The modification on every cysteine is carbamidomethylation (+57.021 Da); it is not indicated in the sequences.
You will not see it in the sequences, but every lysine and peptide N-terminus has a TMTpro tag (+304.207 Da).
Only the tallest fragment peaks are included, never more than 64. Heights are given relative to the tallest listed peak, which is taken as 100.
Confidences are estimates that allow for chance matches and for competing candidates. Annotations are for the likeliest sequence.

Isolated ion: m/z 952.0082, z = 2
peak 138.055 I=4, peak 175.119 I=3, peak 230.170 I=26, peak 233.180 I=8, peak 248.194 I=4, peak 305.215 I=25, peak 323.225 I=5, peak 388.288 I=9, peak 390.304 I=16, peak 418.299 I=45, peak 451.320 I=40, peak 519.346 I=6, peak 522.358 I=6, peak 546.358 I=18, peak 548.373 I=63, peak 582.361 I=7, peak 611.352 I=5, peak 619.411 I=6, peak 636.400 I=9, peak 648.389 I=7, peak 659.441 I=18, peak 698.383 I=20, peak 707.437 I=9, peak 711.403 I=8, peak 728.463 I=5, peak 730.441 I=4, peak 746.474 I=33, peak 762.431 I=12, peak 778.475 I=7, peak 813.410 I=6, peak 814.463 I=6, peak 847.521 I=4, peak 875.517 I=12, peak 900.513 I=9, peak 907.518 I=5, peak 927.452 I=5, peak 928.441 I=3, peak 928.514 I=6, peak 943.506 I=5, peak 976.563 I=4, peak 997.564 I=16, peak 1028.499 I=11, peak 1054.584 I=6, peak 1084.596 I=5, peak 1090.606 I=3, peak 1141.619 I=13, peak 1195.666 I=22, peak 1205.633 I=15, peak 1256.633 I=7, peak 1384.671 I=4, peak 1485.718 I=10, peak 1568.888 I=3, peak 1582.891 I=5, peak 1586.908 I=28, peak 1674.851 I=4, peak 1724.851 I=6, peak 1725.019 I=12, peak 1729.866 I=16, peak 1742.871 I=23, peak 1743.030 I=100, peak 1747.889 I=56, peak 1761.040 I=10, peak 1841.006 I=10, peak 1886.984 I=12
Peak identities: y1 at 451.320; y2 at 611.352; y3 at 698.383; y4 at 813.410; y5 at 927.452; y6 at 1028.499; y9 at 1384.671; y10 at 1485.718; b1 at 418.299; b2 at 519.346; b3 at 648.389; b4 at 762.431; b5 at 875.517; b6 at 976.563; b7 at 1090.606; b8 at 1205.633; a1 at 390.304; a5 at 847.521; whole tag at 305.215
Ranking: {"LTENLTNDSCK": "almost certain, 99%"}
Mods: only the fixed ones
Chemical formula: C67[13C]14H137N17[15N]4O28S
Theoretical neutral mass: 1902.0014 Da
Matched intensity: 28%
Bond coverage: 10 of 10
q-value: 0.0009
Protein: Titin (TTN, A0A9F5I8Y1)
Organism: Python bivittatus
Neutral mass: 1902.002 Da
Termini: one end was not made by the enzyme

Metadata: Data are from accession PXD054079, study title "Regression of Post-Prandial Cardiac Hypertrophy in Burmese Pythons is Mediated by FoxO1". The biological source of the sample is Python bivittatus. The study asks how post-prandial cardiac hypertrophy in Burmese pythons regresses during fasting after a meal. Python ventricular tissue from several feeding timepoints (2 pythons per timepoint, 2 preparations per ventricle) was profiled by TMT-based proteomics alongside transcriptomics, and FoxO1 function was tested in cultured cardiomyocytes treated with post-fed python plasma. Recorded for this sample: material: heart ventricle tissue; mixed: pooled feeding timepoints (TMT multiplex). Cleaved with trypsin. The peptides were measured on Q Exactive HF-X. Multiply charged fragments may be listed at their singly charged m/z, since the data were charge-deconvoluted.